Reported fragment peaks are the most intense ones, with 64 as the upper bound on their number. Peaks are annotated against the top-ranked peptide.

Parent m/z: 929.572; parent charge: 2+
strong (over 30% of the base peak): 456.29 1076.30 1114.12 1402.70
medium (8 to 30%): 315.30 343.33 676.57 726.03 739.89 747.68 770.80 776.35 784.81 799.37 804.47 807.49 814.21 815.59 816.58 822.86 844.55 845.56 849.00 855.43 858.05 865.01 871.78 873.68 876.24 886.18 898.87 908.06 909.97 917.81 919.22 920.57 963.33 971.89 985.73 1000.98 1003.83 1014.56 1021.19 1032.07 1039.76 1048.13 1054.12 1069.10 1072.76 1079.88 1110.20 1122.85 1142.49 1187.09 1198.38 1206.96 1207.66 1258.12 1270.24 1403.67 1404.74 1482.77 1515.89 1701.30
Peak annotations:
- 1206.96: y7
- 1402.70: y9
- 1515.89: y10
- 343.33: b1
- 456.29: b2
- 815.59: b5
- 1482.77: b10
- 315.30: a1
- 920.57: parent-H2O^2
- 1403.67: y9 13C
Peptide matches:
#1 (tmt)-LLPVYLNC(nem)VLK(tmt) - 0.99
Modified residues: a TMT 6/10/11-plex tag on the N-terminus, N-ethylmaleimide on C8 and a TMT 6/10/11-plex tag on K11; Calculated mass: 1857.1204 Da; Order not shown by the fragments: P3-V4, L6-L10

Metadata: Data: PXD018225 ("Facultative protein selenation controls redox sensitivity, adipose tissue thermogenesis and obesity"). Source organism: Mus musculus. Proteolysis: trypsin. Spectra were recorded on LTQ Orbitrap Velos using CID fragmentation. Low-resolution MS/MS; allow 0.5 m/z on fragment masses.